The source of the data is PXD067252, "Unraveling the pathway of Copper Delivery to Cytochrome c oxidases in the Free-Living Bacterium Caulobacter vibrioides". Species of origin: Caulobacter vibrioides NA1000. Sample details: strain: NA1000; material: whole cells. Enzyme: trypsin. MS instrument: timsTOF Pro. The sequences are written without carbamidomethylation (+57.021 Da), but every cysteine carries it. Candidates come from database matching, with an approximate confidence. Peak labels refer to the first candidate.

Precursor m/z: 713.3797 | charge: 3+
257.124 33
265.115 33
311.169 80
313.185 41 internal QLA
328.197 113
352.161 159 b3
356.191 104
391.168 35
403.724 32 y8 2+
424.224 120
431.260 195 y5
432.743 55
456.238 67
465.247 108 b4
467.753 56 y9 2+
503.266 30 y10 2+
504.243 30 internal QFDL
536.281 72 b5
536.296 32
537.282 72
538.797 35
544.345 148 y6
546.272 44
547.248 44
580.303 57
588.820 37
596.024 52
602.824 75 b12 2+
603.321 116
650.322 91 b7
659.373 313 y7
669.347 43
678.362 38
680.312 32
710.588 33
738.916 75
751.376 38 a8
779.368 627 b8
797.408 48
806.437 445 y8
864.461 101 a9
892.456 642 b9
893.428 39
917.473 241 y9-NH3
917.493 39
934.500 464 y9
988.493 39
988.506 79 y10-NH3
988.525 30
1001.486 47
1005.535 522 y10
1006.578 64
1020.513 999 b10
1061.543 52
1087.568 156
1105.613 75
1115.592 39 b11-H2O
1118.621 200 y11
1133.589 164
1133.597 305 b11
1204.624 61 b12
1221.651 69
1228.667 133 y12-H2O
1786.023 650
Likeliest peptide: VDHIAGGEIQLAQFDLGGGLK [99%]
Monoisotopic mass: 2137.1168 Da; Precursor error: +0.2 ppm; Neutral mass: 2137.117 Da; Residues the ladder does not order: V1-H3, G17-K21